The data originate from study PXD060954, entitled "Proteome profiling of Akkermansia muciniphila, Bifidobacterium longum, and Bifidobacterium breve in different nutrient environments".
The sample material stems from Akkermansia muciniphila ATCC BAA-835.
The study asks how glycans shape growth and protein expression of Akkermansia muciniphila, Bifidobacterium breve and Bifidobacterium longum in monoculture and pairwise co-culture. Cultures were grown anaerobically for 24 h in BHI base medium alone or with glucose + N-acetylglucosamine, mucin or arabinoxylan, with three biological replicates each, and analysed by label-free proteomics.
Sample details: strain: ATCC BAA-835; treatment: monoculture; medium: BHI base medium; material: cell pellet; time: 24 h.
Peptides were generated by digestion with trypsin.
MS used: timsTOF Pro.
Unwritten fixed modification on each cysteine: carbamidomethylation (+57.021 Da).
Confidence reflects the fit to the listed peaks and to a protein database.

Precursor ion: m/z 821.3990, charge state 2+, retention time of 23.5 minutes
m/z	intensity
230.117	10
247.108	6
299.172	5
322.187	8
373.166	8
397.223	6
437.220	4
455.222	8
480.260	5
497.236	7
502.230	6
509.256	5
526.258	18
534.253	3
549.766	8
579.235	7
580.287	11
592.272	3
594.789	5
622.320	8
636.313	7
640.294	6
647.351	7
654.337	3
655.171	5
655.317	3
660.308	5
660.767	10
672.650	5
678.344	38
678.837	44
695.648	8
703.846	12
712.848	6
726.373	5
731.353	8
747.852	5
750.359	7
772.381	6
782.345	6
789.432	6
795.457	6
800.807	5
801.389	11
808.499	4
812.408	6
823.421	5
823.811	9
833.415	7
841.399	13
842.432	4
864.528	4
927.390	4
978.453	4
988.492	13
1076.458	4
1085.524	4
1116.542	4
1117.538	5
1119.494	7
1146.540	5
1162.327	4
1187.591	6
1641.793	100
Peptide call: AAGSPAAQFYENLFR
How sure: near certain, 99%
Chemical formula: C75H108N20O22 | Monoisotopic mass: 1640.7947 Da | Precursor error: -6.9 ppm | Intensity explained: 44% | Backbone bonds with an ion: 7 of 14 | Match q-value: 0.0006 | From protein: Outer membrane autotransporter barrel domain protein (Amuc_0687, B2UPY9) | Taxon: Akkermansia muciniphila | Precursor neutral mass: 1640.783 Da
Fragment ions: 322.187 y2 | 678.344 y5 | 988.492 y7 | 1116.542 y8 | 1187.591 y9 | 750.359 y13^2 | 455.222 b6 | 526.258 b7 | 801.389 b9 | 823.421 y6-H2O | 549.766 y8-H2O^2 | 712.848 y12-H2O^2 | 437.220 b6-H2O | 636.313 b8-H2O | 1076.458 b11-NH3 | 812.408 precursor-H2O^2 | 1641.793 precursor | 1117.538 y8 iso1